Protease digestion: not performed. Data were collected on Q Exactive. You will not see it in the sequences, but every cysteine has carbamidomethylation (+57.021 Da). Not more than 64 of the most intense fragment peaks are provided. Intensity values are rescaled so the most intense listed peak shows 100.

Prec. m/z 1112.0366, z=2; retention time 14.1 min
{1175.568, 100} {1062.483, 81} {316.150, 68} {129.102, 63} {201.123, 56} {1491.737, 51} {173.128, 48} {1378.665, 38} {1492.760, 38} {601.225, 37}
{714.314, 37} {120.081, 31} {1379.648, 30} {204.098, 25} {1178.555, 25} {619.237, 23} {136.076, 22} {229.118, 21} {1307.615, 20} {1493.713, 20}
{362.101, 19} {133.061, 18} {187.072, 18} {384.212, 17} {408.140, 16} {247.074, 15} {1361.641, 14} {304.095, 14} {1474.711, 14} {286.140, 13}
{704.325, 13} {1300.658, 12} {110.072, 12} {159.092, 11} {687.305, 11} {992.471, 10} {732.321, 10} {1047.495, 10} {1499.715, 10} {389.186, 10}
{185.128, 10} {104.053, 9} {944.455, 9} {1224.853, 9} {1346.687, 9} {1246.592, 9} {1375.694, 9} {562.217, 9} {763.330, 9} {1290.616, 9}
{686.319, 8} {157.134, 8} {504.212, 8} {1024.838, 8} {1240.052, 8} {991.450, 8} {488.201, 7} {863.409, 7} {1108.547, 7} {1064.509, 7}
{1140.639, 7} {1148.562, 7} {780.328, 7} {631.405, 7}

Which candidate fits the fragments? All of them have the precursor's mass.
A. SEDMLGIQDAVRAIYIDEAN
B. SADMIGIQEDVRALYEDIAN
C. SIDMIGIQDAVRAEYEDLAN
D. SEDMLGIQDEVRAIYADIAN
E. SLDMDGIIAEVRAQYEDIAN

E = SLDMDGIIAEVRAQYEDIAN. b and y ions that find a matching peak: 2 for A, 2 for B, 5 for C, 2 for D and 11 for E.

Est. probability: 0.99
Fragment annotation:
1062.48,y9-17
316.15,b3
201.12,b2
1491.74,y13
173.13,a2
1378.67,y12
601.23,b6-18
714.31,b7-18
204.10,y2
619.24,b6
136.08,immonium Y
229.12,internal LD
1307.62,y11
362.10,internal DMD
133.06,y1
187.07,y2-17
408.14,internal YED
247.07,internal DM
1361.64,y12-17
304.10,internal MDG
1474.71,y13-17
286.14,internal DGI
704.33,a7
1300.66,b12
732.32,b7
185.13,internal IA
104.05,immonium M
562.22,b5
157.13,internal IA-28